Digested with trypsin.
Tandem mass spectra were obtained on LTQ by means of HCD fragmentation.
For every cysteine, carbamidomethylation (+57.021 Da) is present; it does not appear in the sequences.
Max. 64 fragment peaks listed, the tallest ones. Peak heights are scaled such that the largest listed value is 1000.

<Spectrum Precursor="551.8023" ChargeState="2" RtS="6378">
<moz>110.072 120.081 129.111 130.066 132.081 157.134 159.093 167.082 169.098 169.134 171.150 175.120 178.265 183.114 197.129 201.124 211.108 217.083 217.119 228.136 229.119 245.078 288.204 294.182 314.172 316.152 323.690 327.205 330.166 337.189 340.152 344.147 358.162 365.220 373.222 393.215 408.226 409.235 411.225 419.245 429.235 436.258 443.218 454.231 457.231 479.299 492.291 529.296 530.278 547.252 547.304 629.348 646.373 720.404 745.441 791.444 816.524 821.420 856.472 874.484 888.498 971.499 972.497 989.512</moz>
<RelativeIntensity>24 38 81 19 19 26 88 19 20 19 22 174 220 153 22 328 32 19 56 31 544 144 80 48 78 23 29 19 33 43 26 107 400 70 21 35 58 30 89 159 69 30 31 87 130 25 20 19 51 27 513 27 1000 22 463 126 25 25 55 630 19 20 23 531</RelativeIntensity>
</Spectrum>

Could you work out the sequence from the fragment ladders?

Converting the precursor at m/z 551.8023 (2+) to neutral mass gives 1101.590 Da.

y ladder from the C-terminus, baseline water + proton = 19.018:
y1 175.120: +156.102 = R
y2 288.204: +113.084 = L/I
y3 419.245: +131.041 = M
y4 547.304: +128.059 = Q
y5 646.373: +99.069 = V
y6 745.441: +99.068 = V
y7 874.484: +129.043 = E
y8 989.512: +115.028 = D
Interval from the last y ion to the full peptide (MH+): 113.09 = L/I

The b ions, taken from the N-terminus, build up from a proton (1.007):
b2 229.119: +228.112 = a gap that could be D + L/I, or E + V, or M + P
b3 358.162: +129.043 = E
b4 457.231: +99.069 = V

Answer: the peptide is LDEVVQMIR, with calculated mass 1101.585 Da. These steps cannot tell L from I.

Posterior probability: 0.99
Peak labels: 175.120 is y(1), 201.124 is a(2), 211.108 is b(2)-H2O, 217.083 is int(DE-CO), 228.136 is int(VQ), 229.119 is b(2), 245.078 is int(DE), 288.204 is y(2), 323.690 is y(5)^2+, 327.205 is int(VVQ), 330.166 is a(3), 340.152 is b(3)-H2O, 344.147 is int(DEV), 358.162 is b(3), 373.222 is y(6)^2+, 419.245 is y(3), 429.235 is y(7)-NH3^2+, 443.218 is int(DEVV), 457.231 is b(4), 529.296 is y(4)-H2O, 530.278 is y(4)-NH3, 547.304 is y(4), 629.348 is y(5)-NH3, 646.373 is y(5), 745.441 is y(6), 856.472 is y(7)-H2O, 874.484 is y(7), 971.499 is y(8)-H2O, 972.497 is y(8)-H2O 13C, 989.512 is y(8)